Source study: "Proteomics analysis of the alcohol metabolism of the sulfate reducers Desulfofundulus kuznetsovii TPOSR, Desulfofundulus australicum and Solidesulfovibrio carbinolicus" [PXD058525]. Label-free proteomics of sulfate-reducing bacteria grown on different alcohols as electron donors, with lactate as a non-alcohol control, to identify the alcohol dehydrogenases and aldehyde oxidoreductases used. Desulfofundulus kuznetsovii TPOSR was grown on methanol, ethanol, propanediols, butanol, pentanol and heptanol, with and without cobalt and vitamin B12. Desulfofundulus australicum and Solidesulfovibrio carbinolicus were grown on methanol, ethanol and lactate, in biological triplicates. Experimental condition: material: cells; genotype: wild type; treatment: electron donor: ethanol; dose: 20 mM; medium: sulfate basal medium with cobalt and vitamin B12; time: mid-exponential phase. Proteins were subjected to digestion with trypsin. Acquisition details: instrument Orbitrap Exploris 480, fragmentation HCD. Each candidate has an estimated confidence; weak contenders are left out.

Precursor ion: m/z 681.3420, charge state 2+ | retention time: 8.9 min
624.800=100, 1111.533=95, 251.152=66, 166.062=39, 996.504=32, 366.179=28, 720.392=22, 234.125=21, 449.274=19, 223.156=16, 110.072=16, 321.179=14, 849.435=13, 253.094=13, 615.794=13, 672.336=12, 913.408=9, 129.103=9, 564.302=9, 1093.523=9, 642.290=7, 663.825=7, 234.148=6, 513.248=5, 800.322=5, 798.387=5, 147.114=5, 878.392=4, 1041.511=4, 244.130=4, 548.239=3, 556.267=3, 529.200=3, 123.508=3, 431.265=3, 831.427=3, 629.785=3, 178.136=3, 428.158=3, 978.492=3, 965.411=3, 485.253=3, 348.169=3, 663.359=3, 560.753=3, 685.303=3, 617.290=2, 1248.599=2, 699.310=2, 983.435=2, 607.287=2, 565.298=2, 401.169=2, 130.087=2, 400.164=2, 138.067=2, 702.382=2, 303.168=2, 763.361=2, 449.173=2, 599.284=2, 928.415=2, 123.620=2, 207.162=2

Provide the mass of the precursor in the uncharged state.
Evaluating 2 × (m/z − 1.00728) gives 1360.669 Da.

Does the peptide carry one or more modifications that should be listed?
No, there is none to report.

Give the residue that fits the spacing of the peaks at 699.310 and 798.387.
That is a gap of 99.077, so it matches valine (V) (residue mass 99.068).

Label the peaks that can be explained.
y1 147.114
y2 234.148
y3 321.179
y4 449.274
y5 564.302
y7 720.392
y8 849.435
y9 996.504
y10 1111.533
y10(2+) 556.267
y11 1248.599
y11(2+) 624.800
b2 251.152
b3 366.179
b4 513.248
b5 642.290
b6 699.310
b7 798.387
b8 913.408
b9 1041.511
y1-H2O 129.103
y1-NH3 130.087
y3-H2O 303.168
y4-H2O 431.265
y7-H2O 702.382
y8-H2O 831.427
y9-H2O 978.492
y10-H2O 1093.523
y11-H2O(2+) 615.794
b3-H2O 348.169
b11-H2O(2+) 599.284
a2 223.156
a4 485.253
precursor-H2O(2+) 672.336
internal DK 244.130
internal HD 253.094
internal HDF 400.164
internal EGVD 401.169
immonium H 110.072

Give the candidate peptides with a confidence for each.
IHDFEGVDKSSK (almost certain, 99%)

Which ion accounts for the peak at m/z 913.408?
The peak at m/z 913.408 is the ion b8, which here means the first 8 residues (IHDFEGVD), charge 1+.

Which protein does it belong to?
L-threonine dehydrogenase (C3Y92_00550, A0A4P6HFU0, Solidesulfovibrio carbinolicus), residues 121 to 132.

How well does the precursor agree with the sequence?
The calculated m/z equals 681.3384; accordingly, the error equals +5.2 ppm.